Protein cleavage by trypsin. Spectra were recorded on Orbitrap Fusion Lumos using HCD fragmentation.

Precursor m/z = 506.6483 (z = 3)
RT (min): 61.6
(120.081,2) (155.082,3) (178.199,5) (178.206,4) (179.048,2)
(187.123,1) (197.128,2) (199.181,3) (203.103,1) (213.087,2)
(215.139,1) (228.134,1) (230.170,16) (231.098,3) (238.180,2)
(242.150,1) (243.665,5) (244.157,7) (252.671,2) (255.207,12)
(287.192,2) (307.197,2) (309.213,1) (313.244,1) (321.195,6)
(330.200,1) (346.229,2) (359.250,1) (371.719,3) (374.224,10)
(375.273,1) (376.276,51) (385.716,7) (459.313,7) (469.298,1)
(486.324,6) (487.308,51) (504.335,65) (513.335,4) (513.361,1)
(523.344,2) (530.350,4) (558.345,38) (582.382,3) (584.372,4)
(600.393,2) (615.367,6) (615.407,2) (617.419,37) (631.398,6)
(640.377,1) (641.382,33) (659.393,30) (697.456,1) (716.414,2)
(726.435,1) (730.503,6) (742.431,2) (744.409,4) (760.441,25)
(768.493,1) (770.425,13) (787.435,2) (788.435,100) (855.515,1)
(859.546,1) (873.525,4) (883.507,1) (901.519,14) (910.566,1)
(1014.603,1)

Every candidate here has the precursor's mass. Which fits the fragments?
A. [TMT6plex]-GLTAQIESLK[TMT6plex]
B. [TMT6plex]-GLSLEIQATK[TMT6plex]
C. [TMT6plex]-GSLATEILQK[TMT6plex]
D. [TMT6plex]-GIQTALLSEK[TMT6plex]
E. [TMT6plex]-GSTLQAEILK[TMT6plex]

C = [TMT6plex]-GSLATEILQK[TMT6plex]. Matching b and y ions: 2 for A, 4 for B, 15 for C, 2 for D and 4 for E.

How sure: very high
Fragment matches: 788.435 b6, 504.335 y2, 487.308 b3, 376.276 y1, 558.345 b4, 617.419 y3, 641.382 b5-H2O, 659.393 b5, 760.441 a6, 230.170 whole tag, 901.519 b7, 770.425 b6-H2O, 374.224 b2, 459.313 a3, 244.157 y2-NH3^2, 730.503 y4, 486.324 y2-H2O, 631.398 a5, 530.350 a4, 873.525 a7, 231.098 internal TE, 213.087 internal TE-H2O, 600.393 y3-NH3, 287.192 b1, 252.671 y2^2, 346.229 a2, 359.250 y1-NH3, 242.150 internal LQ, 469.298 b3-H2O, 883.507 b7-H2O, 859.546 y5, 309.213 y3^2, 203.103 internal TE-CO, 1014.603 b8